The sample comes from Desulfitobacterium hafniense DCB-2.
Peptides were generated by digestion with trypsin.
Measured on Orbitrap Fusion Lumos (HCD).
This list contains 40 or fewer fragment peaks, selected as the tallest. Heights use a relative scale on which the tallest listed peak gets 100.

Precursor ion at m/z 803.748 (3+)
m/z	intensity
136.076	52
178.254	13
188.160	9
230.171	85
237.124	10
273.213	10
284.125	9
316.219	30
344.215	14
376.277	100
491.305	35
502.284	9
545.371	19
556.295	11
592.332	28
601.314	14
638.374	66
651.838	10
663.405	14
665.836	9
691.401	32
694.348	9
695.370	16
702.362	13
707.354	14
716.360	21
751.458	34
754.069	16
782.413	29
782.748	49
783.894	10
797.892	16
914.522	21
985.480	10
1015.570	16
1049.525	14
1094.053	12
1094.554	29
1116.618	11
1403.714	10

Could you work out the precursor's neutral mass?
Multiplying (m/z − 1.00728) by 3 gives a neutral mass of 2408.222 Da.

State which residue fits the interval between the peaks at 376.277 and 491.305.
That is a gap of 115.028, so it matches aspartate (D) (residue mass 115.027).

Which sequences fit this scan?
[TMT6plex]-NM[Oxidation]ERPEGAYTTYLFDK[TMT6plex]
Assignment confidence: almost certain

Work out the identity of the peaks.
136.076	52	imm. Y
178.254	13	?
188.160	9	?
230.171	85	intact tag
237.124	10	?
273.213	10	?
284.125	9	PEG internal
316.219	30	a(1)
344.215	14	b(1)
376.277	100	y(1)
491.305	35	y(2)
502.284	9	?
545.371	19	?
556.295	11	b(3)-CH4SO
592.332	28	?
601.314	14	?
638.374	66	y(3)
651.838	10	?
663.405	14	?
665.836	9	?
691.401	32	?
694.348	9	?
695.370	16	y(10)-H2O++
702.362	13	?
707.354	14	?
716.360	21	?
751.458	34	y(4)
754.069	16	?
782.413	29	parent-CH4SO+++
782.748	49	parent-CH4SO+++ isotope
783.894	10	?
797.892	16	?
914.522	21	y(5)
985.480	10	?
1015.570	16	y(6)
1049.525	14	?
1094.053	12	?
1094.554	29	?
1116.618	11	y(7)
1403.714	10	?

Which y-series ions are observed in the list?
y1, y2, y3, y4, y5, y6 and y7.

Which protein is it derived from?
Histidine biosynthesis bifunctional protein HisIE (hisI, B8FP25), residues 149 to 164.

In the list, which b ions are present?
b1.

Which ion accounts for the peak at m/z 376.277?
The peak at m/z 376.277 is y(1): the last residue (K), charge 1+.